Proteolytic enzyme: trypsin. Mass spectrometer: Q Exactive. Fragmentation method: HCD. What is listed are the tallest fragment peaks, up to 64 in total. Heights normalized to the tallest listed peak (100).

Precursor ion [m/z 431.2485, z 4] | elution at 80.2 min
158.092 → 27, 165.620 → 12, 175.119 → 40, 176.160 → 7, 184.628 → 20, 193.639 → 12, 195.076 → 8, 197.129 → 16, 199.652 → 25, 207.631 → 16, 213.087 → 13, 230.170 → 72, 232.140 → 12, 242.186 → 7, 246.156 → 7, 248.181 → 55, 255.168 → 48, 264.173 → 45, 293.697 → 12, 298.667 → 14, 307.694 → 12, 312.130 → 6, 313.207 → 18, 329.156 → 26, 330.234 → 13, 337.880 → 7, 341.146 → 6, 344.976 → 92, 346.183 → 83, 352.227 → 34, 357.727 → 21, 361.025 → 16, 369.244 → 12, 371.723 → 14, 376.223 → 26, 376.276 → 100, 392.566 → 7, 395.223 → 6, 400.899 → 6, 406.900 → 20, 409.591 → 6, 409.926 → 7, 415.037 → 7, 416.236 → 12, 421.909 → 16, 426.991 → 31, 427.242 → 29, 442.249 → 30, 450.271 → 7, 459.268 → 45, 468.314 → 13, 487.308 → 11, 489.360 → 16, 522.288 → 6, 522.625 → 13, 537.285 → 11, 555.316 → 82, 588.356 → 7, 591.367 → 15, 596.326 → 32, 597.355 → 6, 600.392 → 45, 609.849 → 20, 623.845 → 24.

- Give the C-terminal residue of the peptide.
  Arginine, R.

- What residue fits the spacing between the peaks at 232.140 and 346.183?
  They sit 114.043 apart, and that matches asparagine (N) (residue mass 114.043).

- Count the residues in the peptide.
  The peptide is 12 residues long.

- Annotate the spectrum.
  175.119 [y1 +R], 232.140 [y2 +G], 346.183 [y3 +N], 459.268 [y4 +I], 596.326 [y5 +H], 298.667 [y5^2], 193.639 [b1^2 +(+229.16)-R], 307.694 [b3^2 +VE], 371.723 [b4^2 +Q], 337.880 [b6^3 +IR], 376.223 [b7^3 +D], 421.909 [b8^3 +H], 158.092 [y1-NH3], 329.156 [y3-NH3], 468.314 [b2-NH3], 597.355 [b3-NH3], 555.316 [b7-NH3^2], 623.845 [b8-NH3^2], 426.991 [parent-NH3^4], 230.170 [cleaved tag], 427.242 [parent-NH3^4 iso1]

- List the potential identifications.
  (+229.16)-RVEQIRDHINGR, very high, 99%

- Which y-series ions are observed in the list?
  y1, y2, y3, y4 and y5.

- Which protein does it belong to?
  Laminin subunit beta-3 (LAMB3, Q13751), residues 1153 to 1164.

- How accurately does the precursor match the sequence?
  theoretical_mz=431.2485; error=+0.1 ppm.

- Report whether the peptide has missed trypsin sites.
  Missed sites: 2, after R1 and R6.